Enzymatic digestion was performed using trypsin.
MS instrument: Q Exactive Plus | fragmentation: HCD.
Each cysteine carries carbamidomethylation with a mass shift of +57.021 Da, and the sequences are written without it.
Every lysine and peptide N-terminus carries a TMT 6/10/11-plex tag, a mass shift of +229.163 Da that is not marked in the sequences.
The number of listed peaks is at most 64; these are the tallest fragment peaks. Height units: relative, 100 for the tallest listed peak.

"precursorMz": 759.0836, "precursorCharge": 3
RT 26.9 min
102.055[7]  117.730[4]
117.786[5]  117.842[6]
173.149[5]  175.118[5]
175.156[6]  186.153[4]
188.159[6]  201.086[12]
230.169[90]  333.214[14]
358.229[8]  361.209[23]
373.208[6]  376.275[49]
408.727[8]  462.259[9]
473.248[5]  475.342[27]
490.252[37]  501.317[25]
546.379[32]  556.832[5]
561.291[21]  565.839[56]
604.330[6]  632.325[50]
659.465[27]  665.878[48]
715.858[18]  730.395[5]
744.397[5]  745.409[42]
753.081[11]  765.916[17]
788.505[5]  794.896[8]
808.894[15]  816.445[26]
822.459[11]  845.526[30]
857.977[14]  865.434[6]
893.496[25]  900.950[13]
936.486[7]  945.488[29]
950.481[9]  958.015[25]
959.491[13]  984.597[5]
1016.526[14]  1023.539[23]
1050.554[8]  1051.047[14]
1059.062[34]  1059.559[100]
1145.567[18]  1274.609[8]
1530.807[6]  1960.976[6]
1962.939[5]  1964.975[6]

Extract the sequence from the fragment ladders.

Precursor at m/z 759.0836 and 3+, hence neutral mass 2274.229 Da.

Starting from water plus a proton (19.018), the y series reads from the C-terminus:
y1 376.275: +357.257 = K(+229.16)
y2 475.342: +99.067 = V
y3 546.379: +71.037 = A
y4 659.465: +113.086 = L/I
y5 788.505: +129.040 = E
y6 845.526: +57.021 = G
Delta mass, final y ion to intact peptide (MH+): 1429.71 = a gap, not read here

b series, N-terminal end first, starting from the mass of a proton (1.007):
b1 361.209: +360.202 = M with the terminal +229.16
b2 490.252: +129.043 = E
b3 561.291: +71.039 = A
b4 632.325: +71.034 = A
b5 745.409: +113.084 = L/I
b6 816.445: +71.036 = A
b7 945.488: +129.043 = E
b8 1016.526: +71.038 = A
b9 1145.567: +129.041 = E
b10 1274.609: +129.042 = E

Joining the ladders at b 1274.609 and y 845.526: 156.11 = R

Record: peptide MEAAIAEAEERGELAVK, matched; mass 2274.230 Da, calculated. The ladders do not distinguish L from I.

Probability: 99%
Annotation: 376.275: y1, 475.342: y2, 546.379: y3, 659.465: y4, 788.505: y5, 845.526: y6, 501.317: y7^2, 565.839: y8^2, 665.878: y10^2, 730.395: y11^2, 765.916: y12^2, 822.459: y13^2, 857.977: y14^2, 893.496: y15^2, 958.015: y16^2, 361.209: b1, 490.252: b2, 561.291: b3, 632.325: b4, 745.409: b5, 816.445: b6, 945.488: b7, 1016.526: b8, 1145.567: b9, 1274.609: b10, 715.858: b11^2, 808.894: b13^2, 865.434: b14^2, 900.950: b15^2, 950.481: b16^2, 984.597: y7-NH3, 556.832: y8-H2O^2, 333.214: a1, 462.259: a2, 604.330: a4, 753.081: precursor-H2O^3, 201.086: int EA, 102.055: E immonium, 230.169: whole tag